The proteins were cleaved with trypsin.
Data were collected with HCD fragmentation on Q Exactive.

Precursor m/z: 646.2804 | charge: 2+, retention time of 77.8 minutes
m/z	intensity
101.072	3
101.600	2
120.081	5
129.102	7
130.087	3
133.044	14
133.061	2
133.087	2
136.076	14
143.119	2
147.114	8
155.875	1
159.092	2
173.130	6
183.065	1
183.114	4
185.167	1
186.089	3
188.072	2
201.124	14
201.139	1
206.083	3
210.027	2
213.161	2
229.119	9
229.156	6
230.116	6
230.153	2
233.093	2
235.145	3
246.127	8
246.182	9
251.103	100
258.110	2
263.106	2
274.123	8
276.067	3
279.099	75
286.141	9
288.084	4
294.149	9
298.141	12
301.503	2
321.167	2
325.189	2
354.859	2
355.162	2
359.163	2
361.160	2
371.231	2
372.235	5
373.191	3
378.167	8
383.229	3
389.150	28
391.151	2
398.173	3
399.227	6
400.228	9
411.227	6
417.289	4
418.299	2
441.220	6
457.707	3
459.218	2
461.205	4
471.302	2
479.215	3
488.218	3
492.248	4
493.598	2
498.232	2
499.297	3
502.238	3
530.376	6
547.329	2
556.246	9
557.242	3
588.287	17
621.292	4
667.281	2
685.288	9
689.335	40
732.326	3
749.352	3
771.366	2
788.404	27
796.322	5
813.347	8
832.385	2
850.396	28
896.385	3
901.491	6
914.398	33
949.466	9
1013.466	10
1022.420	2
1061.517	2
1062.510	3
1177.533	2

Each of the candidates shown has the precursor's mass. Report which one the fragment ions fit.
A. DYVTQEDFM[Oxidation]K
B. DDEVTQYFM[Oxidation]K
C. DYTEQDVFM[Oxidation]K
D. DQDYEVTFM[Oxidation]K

Selected: A, DYVTQEDFM[Oxidation]K. The matched b and y ions number 12 for A, 5 for B, 5 for C and 4 for D.

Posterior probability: 0.99
Ions assigned:
101.072  Q immonium
120.081  F immonium
129.102  y1-H2O
130.087  y1-NH3
136.076  Y immonium
147.114  y1
173.130  int. VT-CO
183.114  int. VT-H2O
201.124  int. VT
230.116  int. TQ
230.153  y2-CH4SO
251.103  a2
258.110  int. QE
263.106  int. DF
279.099  b2
294.149  y2
378.167  b3
398.173  y6-H2O^2
441.220  y3
457.707  y7^2
461.205  b4-H2O
479.215  b4
492.248  y4-CH4SO
498.232  y8-H2O^2
556.246  y4
621.292  y5-CH4SO
667.281  y5-H2O
685.288  y5
749.352  y6-CH4SO
796.322  y6-NH3
813.347  y6
850.396  y7-CH4SO
896.385  y7-H2O
914.398  y7
949.466  y8-CH4SO
1013.466  y8